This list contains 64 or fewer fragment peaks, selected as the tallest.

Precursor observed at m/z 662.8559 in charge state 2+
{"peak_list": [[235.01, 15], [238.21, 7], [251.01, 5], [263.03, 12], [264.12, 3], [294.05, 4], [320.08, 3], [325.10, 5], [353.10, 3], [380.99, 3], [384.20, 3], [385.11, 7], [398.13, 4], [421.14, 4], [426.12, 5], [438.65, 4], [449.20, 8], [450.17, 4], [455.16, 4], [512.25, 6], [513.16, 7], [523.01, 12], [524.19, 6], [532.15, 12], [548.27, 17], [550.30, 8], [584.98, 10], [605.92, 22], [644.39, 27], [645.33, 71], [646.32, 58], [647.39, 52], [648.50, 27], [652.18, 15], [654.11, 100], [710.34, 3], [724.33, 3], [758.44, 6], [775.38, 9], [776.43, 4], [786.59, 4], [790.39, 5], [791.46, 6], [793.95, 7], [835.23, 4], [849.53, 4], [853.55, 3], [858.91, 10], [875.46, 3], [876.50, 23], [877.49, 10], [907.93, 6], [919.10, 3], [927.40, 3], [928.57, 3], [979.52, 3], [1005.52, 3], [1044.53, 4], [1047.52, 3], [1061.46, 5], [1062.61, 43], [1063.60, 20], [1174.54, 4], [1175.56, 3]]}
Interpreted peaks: 235.01 -> a2; 263.03 -> b2; 320.08 -> b3; 421.14 -> a4; 523.01 -> y10-H2O++; 532.15 -> b5-H2O; 647.39 -> y6; 648.50 -> y6 13C; 654.11 -> parent-H2O++; 775.38 -> b7 or y7; 876.50 -> y8; 877.49 -> y8 13C; 1005.52 -> y9; 1061.46 -> b10; 1062.61 -> y10; 1063.60 -> y10 13C; 1174.54 -> b11; 1175.56 -> b11 13C
Candidates:
* YVGETQPTGQIK(+4)	99%
Elemental formula: C58H89[2H]4N15O20
Calculated monoisotopic mass: 1323.6972 Da
Matched intensity: 47%
Backbone bonds with an ion: 6 of 11
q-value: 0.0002
Residues the ladder does not order: Y1-V2, T5-Q6, P7-Q10

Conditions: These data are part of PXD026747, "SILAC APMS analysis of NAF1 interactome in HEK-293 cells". The sample was obtained from Homo sapiens. Affinity purification of GFP-tagged H/ACA RNP proteins (NAF1, NHP2, GAR1) from inducible HEK293 cells with SILAC labelling against control cells without the tagged protein. The aim is to map the interactome and the assembly intermediates of box H/ACA RNPs. The sample: strain: Flp-In T-REx 293; material: cells; time: 3 h induction. The peptides result from digestion with trypsin. Spectrometer: LTQ Orbitrap Elite. Expect fragment mass errors of up to 0.5 m/z.